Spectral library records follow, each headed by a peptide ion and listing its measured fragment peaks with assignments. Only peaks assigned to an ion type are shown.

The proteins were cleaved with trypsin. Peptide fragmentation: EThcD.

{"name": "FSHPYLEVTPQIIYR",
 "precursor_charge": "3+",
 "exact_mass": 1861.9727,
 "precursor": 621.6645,
 "ions": [[175.1189,0.07,"y(1)"],[395.2342,0.87,"y(6)²⁺"],[445.7582,0.17,"y(7)²⁺"],[451.2655,0.07,"y(3)"],[487.2423,0.17,"b(8)²⁺"],[495.2919,0.07,"y(8)²⁺"],[537.7657,1.00,"b(9)²⁺"],[548.3305,0.18,"z(4)"],[615.6599,0.24,"parent-H2O³⁺"],[649.3086,0.32,"c(5)"],[676.3885,0.11,"z(5)"],[706.8655,0.14,"b(12)²⁺"],[762.3923,0.25,"c(6)"],[789.4610,0.67,"y(6)"],[806.9332,0.20,"z(13)²⁺"],[807.4354,0.23,"z(13)²⁺ isotope"],[850.4504,0.14,"z(14)²⁺"],[874.4885,0.29,"z(7)"],[890.5067,0.15,"y(7)"],[891.4341,0.25,"c(7)"],[989.5833,0.08,"y(8)"],[990.5018,0.30,"c(8)"],[1074.5233,0.45,"b(9)"],[1102.5986,0.25,"z(9)"],[1188.6012,0.15,"c(10)"],[1215.6813,0.19,"z(10)"],[1316.6603,0.33,"c(11)"],[1378.7533,0.07,"z(11)"],[1429.7411,0.08,"c(12)"],[1430.7430,0.14,"c(12) isotope"],[1491.8212,0.08,"y(12)"],[1542.8230,0.20,"c(13)"],[1705.8921,0.40,"c(14)"]]}
Match confidence: 99%

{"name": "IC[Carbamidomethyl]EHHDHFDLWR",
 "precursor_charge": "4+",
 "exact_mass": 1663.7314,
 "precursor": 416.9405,
 "ions": [[175.1185,0.13,"y(1)"],[274.1217,0.09,"b(2)"],[420.1909,0.31,"c(3)"],[457.2513,0.23,"y(3)-NH3"],[458.2617,0.19,"z(3)"],[473.7006,0.83,"c(7)²⁺"],[486.7247,0.20,"z(7)²⁺"],[517.8889,0.27,"y(11)³⁺"],[518.2235,0.43,"y(11)³⁺ isotope"],[604.7478,0.26,"c(9)²⁺"],[623.7841,0.50,"z(9)²⁺"],[688.3049,0.14,"z(10)²⁺"],[694.3080,0.23,"c(5)"],[720.3578,0.43,"z(5)"],[754.3300,1.00,"c(11)²⁺"],[972.4462,0.10,"z(7)"]]}
Match confidence: 99%